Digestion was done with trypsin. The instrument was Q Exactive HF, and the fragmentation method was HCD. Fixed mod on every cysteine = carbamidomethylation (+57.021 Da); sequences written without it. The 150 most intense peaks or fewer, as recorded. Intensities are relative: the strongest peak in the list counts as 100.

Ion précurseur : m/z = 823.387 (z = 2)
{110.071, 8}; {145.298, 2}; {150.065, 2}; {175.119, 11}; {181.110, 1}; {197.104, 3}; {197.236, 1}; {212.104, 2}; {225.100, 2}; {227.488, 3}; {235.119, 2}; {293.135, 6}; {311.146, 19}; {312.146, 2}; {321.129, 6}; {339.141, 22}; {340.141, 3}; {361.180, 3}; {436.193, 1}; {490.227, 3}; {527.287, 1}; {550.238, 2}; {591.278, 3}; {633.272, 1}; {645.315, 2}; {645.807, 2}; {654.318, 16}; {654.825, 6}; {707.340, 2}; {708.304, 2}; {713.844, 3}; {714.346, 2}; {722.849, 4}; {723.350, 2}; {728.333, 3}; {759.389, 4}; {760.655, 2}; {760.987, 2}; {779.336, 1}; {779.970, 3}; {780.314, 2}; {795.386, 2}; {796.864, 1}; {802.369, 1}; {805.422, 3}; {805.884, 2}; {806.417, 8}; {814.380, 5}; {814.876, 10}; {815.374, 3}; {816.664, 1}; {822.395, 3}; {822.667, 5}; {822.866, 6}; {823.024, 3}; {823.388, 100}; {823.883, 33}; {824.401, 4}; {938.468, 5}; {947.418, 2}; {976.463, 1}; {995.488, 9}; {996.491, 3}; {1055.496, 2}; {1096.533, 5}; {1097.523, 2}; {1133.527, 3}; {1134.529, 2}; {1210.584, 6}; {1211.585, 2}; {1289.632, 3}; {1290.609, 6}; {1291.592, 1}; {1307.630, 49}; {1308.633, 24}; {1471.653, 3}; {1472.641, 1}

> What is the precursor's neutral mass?
The expression (m/z − 1.00728) × 2 evaluates to 1644.759 Da.

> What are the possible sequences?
{"GGSHPNTGPLHTEADR": "99%"}

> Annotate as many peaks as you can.
imm H 110.071; y1 175.119; int SH-CO 197.104; int PN 212.104; int SH 225.100; int HP 235.119; a4 311.146; a4 M+1 312.146; b4-H2O 321.129; b4 339.141; b4 M+1 340.141; y3 361.180; b5 436.193; y4 490.227; b6 550.238; y5 591.278; b7-H2O 633.272; y12-H2O++ 645.315; y12-NH3++ 645.807; y12++ 654.318; y12++ M+1 654.825; b8 708.304; y13-H2O++ 713.844; y13-H2O++ M+1 714.346; y13++ 722.849; y13++ M+1 723.350; y6 728.333; p-H2O++ 814.380; p-NH3++ 814.876; p-NH3++ M+1 815.374; p++ 823.388; p++ M+1 823.883; y8 938.468; y9 995.488; y9 M+1 996.491; b11 1055.496; y10 1096.533; y11 1210.584; y11 M+1 1211.585; y12-H2O 1289.632; y12-NH3 1290.609; y12 1307.630; y12 M+1 1308.633; b15 1471.653

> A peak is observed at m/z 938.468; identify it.
Peak at m/z 938.468, assigned y8: the last 8 residues (PLHTEADR), charge 1+.